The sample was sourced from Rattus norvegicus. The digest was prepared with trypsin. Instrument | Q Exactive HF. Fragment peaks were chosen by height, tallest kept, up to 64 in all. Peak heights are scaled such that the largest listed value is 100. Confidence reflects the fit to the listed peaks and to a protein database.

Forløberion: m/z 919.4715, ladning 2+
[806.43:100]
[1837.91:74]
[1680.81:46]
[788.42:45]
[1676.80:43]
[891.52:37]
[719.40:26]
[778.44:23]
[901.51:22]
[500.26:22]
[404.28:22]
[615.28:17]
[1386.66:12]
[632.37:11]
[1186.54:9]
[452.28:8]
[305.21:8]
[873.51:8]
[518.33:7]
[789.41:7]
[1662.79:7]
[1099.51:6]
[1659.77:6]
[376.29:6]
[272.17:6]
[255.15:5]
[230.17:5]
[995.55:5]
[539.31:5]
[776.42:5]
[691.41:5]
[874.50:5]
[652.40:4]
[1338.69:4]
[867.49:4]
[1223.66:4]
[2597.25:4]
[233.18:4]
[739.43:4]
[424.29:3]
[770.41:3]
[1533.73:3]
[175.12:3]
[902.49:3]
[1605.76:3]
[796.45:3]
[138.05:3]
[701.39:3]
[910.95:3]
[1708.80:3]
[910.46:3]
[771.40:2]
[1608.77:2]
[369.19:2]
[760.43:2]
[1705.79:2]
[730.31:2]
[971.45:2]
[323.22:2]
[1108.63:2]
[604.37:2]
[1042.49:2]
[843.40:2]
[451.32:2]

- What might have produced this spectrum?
  1. [TMTpro]-FSLSGAQIDDNNPR 0.99

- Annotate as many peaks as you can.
  175.12  y1
272.17  y2
500.26  y4
615.28  y5
730.31  y6
843.40  y7
971.45  y8
1042.49  y9
1099.51  y10
1186.54  y11
1386.66  y13
452.28  b1
539.31  b2
652.40  b3
739.43  b4
796.45  b5
867.49  b6
995.55  b7
1108.63  b8
1223.66  b9
1338.69  b10
255.15  y2-17
369.19  y3-17
778.44  b5-18
424.29  a1
910.46  precursor-18^2+
910.95  precursor-17^2+
305.21  cleaved tag

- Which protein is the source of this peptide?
  Dihydropyrimidinase-related protein 1 (Crmp1, Q62950), residues 539 to 552.

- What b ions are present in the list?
  b1, b2, b3, b4, b5, b6, b7, b8, b9 and b10.

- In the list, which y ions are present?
  y1, y2, y4, y5, y6, y7, y8, y9, y10, y11 and y13.